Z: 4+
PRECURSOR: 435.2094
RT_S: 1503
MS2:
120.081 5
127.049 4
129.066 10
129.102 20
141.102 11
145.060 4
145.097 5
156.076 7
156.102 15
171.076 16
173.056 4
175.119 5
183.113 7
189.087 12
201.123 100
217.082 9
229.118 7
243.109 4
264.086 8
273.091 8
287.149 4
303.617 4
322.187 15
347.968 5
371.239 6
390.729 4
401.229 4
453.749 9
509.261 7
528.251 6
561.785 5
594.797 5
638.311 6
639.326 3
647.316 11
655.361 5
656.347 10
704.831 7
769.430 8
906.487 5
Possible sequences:
  DITDGNSEHLKREHS (confidence 99%)
Chemical formula: C70H112N24O28
Calculated mass: 1736.8078 Da
Cleavages seen: 9 of 14
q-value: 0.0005
Protein: Vesicular integral-membrane protein VIP36 (LMAN2, Q12907)
Protein positions: 45-59
Taxon: Homo sapiens
Observed mass: 1736.808 Da
Order taken from the database: D1-I2, G5-N6, S7-E8, R12-E13, H14-S15
Interpreted peaks:
DG-CO internal: 145.060
DG internal: 173.056
TD-CO internal: 189.087
a2: 201.123
TD internal: 217.082
b2: 229.118
y2: 243.109
y7²⁺: 453.749
y8-H2O²⁺: 509.261
y4: 528.251
y9²⁺: 561.785
y11-H2O²⁺: 638.311
y5-NH3: 639.326
y11²⁺: 647.316
y5: 656.347
y12²⁺: 704.831
y6: 769.430
y7: 906.487

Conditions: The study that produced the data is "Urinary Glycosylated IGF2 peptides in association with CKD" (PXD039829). Organism(s): Homo sapiens. Urine from two healthy volunteers and eight chronic kidney disease patients was analysed by CE-MS/MS to identify naturally occurring O-linked glycopeptides, mainly from IGF2. The design is a small discovery set, with associations tested in a separate large urinary peptide database. Sample details: material: urine; method: CE-MS/MS, Orbitrap Velos, positive mode, HCD. These peptides were analyzed without prior protease digestion.